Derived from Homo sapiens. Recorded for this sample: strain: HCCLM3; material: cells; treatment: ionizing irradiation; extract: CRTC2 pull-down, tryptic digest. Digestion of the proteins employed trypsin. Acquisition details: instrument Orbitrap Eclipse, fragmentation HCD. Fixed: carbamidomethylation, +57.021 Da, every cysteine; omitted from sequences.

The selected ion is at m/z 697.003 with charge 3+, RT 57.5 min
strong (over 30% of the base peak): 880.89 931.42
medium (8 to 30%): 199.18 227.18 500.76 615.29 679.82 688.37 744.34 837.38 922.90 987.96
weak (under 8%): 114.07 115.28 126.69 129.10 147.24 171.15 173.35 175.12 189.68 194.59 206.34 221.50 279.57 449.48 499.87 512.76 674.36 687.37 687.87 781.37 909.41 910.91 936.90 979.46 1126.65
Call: ILTSWEENDRVQCAGGPR isolated at M+1
Est. probability: 90%
Calculated monoisotopic mass: 2086.9854 Da | Neutral mass: 2087.987 Da (M+1 peak) | Order taken from the database: N8-D9, R10-P17
What each peak is: y(16)²⁺ = 931.42, y(15)²⁺ = 880.89, y(14)²⁺ = 837.38, y(17)²⁺ = 987.96, y(13)²⁺ = 744.34, a(2) = 199.18, y(9)²⁺ = 500.76, y(12)²⁺ = 679.82, y(16)-NH3²⁺ = 922.90, b(2) = 227.18, y(11)²⁺ = 615.29, y(1) = 175.12